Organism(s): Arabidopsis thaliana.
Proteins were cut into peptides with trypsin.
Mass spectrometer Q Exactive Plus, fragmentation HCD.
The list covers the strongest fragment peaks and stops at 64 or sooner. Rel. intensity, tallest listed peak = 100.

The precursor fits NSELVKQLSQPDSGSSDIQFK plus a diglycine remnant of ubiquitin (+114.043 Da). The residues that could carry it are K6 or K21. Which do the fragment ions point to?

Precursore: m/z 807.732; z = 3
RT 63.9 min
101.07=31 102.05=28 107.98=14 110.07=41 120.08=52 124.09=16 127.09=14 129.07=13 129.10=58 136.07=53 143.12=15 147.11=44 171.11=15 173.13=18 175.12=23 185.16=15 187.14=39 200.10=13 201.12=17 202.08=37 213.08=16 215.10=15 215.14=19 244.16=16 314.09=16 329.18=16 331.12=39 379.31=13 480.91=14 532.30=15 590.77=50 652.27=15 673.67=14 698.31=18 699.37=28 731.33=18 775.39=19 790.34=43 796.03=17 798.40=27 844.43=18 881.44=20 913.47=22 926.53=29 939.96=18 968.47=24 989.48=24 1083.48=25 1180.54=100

site: K6 | peptide: NSELVK[+114.0429]QLSQPDSGSSDIQFK. ion(s): y1 at 147.11, y11++ at 590.77 and y11 at 1180.54 | fits: K6 | does not fit: K21.

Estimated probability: 0.99
Ions assigned: imm. Q 101.07 | imm. E 102.05 | imm. F 120.08 | y1-H2O 129.10 | y1 147.11 | b2 202.08 | internal QLS 329.18 | b3 331.12 | y11++ 590.77 | y8 881.44 | b7 913.47 | y16++ 939.96 | y9 968.47 | y11 1180.54